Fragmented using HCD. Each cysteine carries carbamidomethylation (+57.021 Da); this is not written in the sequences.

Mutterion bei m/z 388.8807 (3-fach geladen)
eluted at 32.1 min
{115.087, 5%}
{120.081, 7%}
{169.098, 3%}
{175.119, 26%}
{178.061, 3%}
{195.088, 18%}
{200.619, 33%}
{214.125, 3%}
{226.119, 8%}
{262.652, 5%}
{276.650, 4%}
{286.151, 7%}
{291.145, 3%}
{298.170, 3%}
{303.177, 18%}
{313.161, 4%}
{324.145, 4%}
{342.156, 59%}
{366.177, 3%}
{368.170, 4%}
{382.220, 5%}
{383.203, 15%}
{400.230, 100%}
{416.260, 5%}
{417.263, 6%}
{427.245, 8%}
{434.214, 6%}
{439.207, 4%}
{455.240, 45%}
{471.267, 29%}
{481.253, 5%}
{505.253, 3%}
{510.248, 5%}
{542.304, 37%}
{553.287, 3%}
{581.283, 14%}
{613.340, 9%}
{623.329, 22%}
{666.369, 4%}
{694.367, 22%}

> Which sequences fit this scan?
GHFIPAAAPQR
Estimated confidence: 99%

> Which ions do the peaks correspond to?
175.119 (y1), 303.177 (y2), 400.230 (y3), 200.619 (y3++), 471.267 (y4), 542.304 (y5), 613.340 (y6), 195.088 (b2), 342.156 (b3), 455.240 (b4), 276.650 (b5++), 623.329 (b6), 694.367 (b7), 383.203 (b8++), 286.151 (y2-NH3), 382.220 (y3-H2O), 324.145 (b3-H2O), 427.245 (a4), 666.369 (a7), 169.098 (int PA), 226.119 (int PQ), 120.081 (immonium F)

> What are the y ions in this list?
y1, y2, y3, y4, y5 and y6.

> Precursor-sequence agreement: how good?
By calculation the m/z is 388.8806, which means an error of +0.3 ppm.

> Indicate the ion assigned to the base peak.
m/z 400.230 corresponds to y3, i.e. the last 3 residues (PQR), charge 1+.

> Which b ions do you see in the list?
b2, b3, b4, b5, b6, b7 and b8.